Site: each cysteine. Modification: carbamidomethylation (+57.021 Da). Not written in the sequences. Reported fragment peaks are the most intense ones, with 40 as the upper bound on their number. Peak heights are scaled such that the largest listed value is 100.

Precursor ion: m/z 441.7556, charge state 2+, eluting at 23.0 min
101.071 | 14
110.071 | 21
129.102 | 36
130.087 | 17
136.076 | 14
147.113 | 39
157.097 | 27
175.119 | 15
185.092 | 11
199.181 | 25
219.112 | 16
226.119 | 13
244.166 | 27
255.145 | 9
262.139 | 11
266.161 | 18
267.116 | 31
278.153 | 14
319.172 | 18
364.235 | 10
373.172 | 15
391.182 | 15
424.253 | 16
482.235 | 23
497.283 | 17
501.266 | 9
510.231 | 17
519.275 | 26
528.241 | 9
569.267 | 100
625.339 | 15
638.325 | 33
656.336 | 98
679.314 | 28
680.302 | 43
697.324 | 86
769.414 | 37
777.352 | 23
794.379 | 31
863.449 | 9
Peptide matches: {"LLHKEDK": "near certain, 99%"}
Formula: C39H67N11O12; Calculated mass: 881.4971 Da; Mass error: -0.5 ppm; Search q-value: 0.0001; Observed mass: 881.497 Da
Fragment matches: 147.11 = y1 | 262.14 = y2 | 391.18 = y3 | 519.28 = y4 | 656.34 = y5 | 769.41 = y6 | 364.24 = b3 | 129.10 = y1-H2O | 130.09 = y1-NH3 | 373.17 = y3-H2O | 501.27 = y4-H2O | 638.33 = y5-H2O | 199.18 = a2 | 510.23 = int. HKED | 110.07 = imm. H

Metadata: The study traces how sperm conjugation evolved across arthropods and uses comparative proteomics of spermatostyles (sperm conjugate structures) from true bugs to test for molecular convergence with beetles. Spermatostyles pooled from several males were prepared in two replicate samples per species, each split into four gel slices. Recorded for this sample: organism: Cuerna striata; material: spermatostyles (pooled from several males); extract: SDS-PAGE gel slice, in-gel tryptic digest; fraction: gel slice 2. The protease used was trypsin. Measured on Orbitrap Fusion Lumos.